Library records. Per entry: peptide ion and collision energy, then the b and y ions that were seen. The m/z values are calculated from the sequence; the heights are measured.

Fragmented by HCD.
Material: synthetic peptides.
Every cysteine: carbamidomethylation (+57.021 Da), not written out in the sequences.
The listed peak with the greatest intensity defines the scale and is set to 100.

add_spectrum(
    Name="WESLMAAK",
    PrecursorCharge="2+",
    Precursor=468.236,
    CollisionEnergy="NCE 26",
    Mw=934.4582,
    masses=np.array([147.113,218.150,289.187,316.129,403.161,420.228,533.312,620.344,749.386]),
    heights=np.array([11.0,8.0,9.0,21.0,1.0,11.0,11.0,100.0,65.0]),
    ann=["y(1)","y(2)","y(3)","b(2)","b(3)","y(4)","y(5)","y(6)","y(7)"]
)

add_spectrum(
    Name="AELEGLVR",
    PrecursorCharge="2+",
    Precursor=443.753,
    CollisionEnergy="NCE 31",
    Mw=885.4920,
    masses=np.array([175.119,201.087,274.187,314.171,387.271,444.293,573.336,686.420,815.462]),
    heights=np.array([15.0,56.0,5.0,5.0,4.0,87.0,72.0,100.0,7.0]),
    ann=["y(1)","b(2)","y(2)","b(3)","y(3)","y(4)","y(5)","y(6)","y(7)"]
)

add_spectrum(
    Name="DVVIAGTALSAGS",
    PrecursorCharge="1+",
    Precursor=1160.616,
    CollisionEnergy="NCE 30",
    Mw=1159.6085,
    masses=np.array([215.103,314.171,321.140,427.255,434.225,498.292,555.314,656.361,727.398,840.483]),
    heights=np.array([28.1,100.0,6.7,62.9,3.4,55.1,20.2,24.7,42.7,13.5]),
    ann=["b(2)","b(3)","y(4)","b(4)","y(5)","b(5)","b(6)","b(7)","b(8)","b(9)"]
)

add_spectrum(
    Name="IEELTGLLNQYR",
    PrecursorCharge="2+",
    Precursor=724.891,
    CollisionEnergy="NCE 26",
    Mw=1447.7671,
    masses=np.array([175.119,243.134,338.182,372.177,466.241,482.764,485.261,539.306,580.284,586.308,603.828,643.330,668.349,693.368,756.414,806.452,863.473,869.498,964.521,1077.605,1111.599,1206.648,1335.690]),
    heights=np.array([8.0,60.0,13.0,68.0,9.0,4.0,15.0,3.0,40.0,9.0,3.0,10.0,2.0,52.0,9.0,18.0,91.0,3.0,100.0,30.0,2.0,42.0,5.0]),
    ann=["y(1)","b(2)","y(2)","b(3)","y(3)","y(8)++","b(4)","y(9)++","y(4)","b(5)","y(10)++","b(6)","y(11)++","y(5)","b(7)","y(6)","y(7)","b(8)","y(8)","y(9)","b(10)","y(10)","y(11)"]
)

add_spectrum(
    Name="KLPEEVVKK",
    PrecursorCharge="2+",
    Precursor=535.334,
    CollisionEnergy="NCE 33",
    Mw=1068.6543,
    masses=np.array([147.113,242.186,275.208,374.276,414.745,471.287,473.345,602.387,696.393,731.430,795.461,828.483,923.556,941.567]),
    heights=np.array([7.0,13.0,6.0,5.0,32.0,3.0,3.0,6.0,1.0,5.0,4.0,100.0,3.0,11.0]),
    ann=["y(1)","b(2)","y(2)","y(3)","y(7)++","y(8)++","y(4)","y(5)","b(6)","y(6)","b(7)","y(7)","b(8)","y(8)"]
)

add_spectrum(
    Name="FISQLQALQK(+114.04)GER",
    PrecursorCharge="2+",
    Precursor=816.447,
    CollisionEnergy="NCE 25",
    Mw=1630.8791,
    masses=np.array([175.119,261.160,304.162,348.192,361.183,476.250,578.825,589.334,603.321,642.855,686.371,717.393,731.379,742.913,788.430,844.464,901.514,915.501,1029.573,1043.559,1156.643,1271.711,1284.702,1328.732,1371.734,1457.775]),
    heights=np.array([11.0,25.0,5.0,7.0,30.0,22.0,9.0,23.0,24.0,11.0,100.0,13.0,49.0,8.0,17.0,47.0,11.0,77.0,7.0,87.0,43.0,10.0,7.0,1.0,31.0,3.0]),
    ann=["y(1)","b(2)","y(2)","b(3)","y(3)","b(4)","y(9)++","b(5)","y(4)","y(10)++","y(11)++","b(6)","y(5)","y(12)++","b(7)","y(6)","b(8)","y(7)","b(9)","y(8)","y(9)","b(10)","y(10)","b(11)","y(11)","b(12)"]
)

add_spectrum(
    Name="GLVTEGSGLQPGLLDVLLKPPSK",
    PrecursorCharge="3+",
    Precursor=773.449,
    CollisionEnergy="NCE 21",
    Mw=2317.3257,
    masses=np.array([171.113,270.181,371.229,428.250,500.271,644.325,688.929,752.958,809.501,814.430,838.011,881.527,910.038,942.489,974.559,1025.083,1074.617,1376.851]),
    heights=np.array([8.0,19.0,11.0,8.0,8.0,5.0,16.0,12.0,11.0,3.0,24.0,30.0,100.0,5.0,40.0,88.0,11.0,6.0]),
    ann=["b(2)","b(3)","b(4)","y(4)","b(5)","b(7)","y(13)++","y(14)++","y(15)++","b(9)","y(16)++","y(17)++","y(18)++","b(10)","y(19)++","y(20)++","y(21)++","y(13)"]
)

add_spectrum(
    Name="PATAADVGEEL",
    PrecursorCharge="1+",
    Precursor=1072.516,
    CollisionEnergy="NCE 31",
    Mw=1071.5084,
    masses=np.array([169.097,261.145,270.145,341.182,412.219,527.246,626.314,683.336,812.378]),
    heights=np.array([9.0,5.0,18.0,22.0,27.0,100.0,16.0,7.0,11.0]),
    ann=["b(2)","y(2)","b(3)","b(4)","b(5)","b(6)","b(7)","b(8)","b(9)"]
)

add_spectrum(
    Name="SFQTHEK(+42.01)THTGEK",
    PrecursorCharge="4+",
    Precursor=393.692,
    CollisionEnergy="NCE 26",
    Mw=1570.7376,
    masses=np.array([147.113,217.616,235.108,286.145,333.177,336.669,370.184,403.867,421.722,434.225,446.553,475.885,486.243,495.576,554.773,569.767,571.283,605.297,669.326,672.331,842.437,971.479]),
    heights=np.array([39.0,3.0,29.0,11.0,16.0,3.0,34.0,74.0,14.0,40.0,44.0,3.0,29.0,99.0,87.0,3.0,16.0,100.0,19.0,14.0,11.0,12.0]),
    ann=["y(1)","y(4)++","b(2)","y(5)++","y(3)","y(6)++","y(9)+++","y(10)+++","y(7)++","y(4)","y(11)+++","b(12)+++","y(8)++","y(12)+++","y(9)++","b(9)++","y(5)","y(10)++","y(11)++","y(6)","y(7)","y(8)"]
)